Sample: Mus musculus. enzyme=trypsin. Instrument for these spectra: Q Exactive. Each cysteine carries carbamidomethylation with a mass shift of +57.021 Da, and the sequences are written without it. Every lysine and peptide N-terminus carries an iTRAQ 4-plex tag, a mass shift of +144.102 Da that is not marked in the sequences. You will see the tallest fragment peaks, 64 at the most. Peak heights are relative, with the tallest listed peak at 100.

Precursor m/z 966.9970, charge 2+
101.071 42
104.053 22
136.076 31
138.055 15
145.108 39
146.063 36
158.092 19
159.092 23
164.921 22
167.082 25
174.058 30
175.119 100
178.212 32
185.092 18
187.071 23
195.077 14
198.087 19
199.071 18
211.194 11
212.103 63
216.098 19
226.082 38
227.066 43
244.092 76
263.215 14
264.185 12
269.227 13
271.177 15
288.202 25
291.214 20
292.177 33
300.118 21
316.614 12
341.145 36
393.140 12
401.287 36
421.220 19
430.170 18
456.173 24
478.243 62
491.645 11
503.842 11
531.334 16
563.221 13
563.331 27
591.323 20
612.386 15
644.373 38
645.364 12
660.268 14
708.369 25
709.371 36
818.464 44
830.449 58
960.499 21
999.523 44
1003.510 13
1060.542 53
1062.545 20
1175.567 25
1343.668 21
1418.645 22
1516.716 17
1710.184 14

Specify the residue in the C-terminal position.
Arginine [R].

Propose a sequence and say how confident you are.
FEGIVEDYNYGTLLR
Chance of being right: 99%

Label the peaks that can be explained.
175.119 [y1], 478.243 [b3], 999.523 [y8], 145.108 [tag ion], 401.287 [y3], 292.177 [b1], 136.076 [Imm-Y], 563.331 [a4], 288.202 [y2], 591.323 [b4], 158.092 [y1-NH3], 421.220 [b2], 271.177 [y2-NH3], 393.140 [int DYN], 264.185 [a1]

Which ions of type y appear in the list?
y1, y2, y3 and y8.